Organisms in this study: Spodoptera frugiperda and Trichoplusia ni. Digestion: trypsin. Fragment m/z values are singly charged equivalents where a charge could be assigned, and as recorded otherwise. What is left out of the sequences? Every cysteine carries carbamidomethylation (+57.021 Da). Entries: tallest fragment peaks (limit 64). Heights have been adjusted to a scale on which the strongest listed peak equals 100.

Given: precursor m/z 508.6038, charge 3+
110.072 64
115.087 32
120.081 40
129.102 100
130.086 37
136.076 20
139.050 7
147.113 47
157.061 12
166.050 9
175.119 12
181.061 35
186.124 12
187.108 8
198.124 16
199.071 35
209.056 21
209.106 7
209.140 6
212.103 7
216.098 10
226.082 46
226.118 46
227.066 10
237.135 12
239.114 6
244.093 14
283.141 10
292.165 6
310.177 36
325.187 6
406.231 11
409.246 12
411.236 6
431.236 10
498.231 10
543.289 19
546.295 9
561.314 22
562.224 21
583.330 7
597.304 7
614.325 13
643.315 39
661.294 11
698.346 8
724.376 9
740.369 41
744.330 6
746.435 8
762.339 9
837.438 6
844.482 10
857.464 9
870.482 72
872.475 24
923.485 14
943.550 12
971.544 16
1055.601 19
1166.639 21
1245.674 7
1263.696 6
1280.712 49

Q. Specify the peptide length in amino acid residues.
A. Peptide length = 13 residues.

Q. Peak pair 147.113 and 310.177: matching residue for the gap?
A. A gap of 163.064 fits tyrosine (Y), residue mass 163.063.

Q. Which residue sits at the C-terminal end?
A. Lysine, symbol K.

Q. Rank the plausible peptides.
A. ENPQGKPNLHVYK (confidence 99%)

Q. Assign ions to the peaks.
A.
110.072  imm H
129.102  y1-H2O
130.086  y1-NH3
136.076  imm Y
147.113  y1
216.098  a2
226.082  b2-H2O
227.066  b2-NH3
244.093  b2
283.141  internal PQG
292.165  y2-H2O
310.177  y2
325.187  internal PNL
409.246  y3
411.236  internal PQGK
561.314  internal PNLHV
724.376  internal PNLHVY
870.482  y7
1055.601  y9
1166.639  y10-NH3
1263.696  y11-NH3
1280.712  y11

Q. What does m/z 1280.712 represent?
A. The peak at m/z 1280.712 is assigned to y11, which represents the last 11 residues (PQGKPNLHVYK), charge 1+.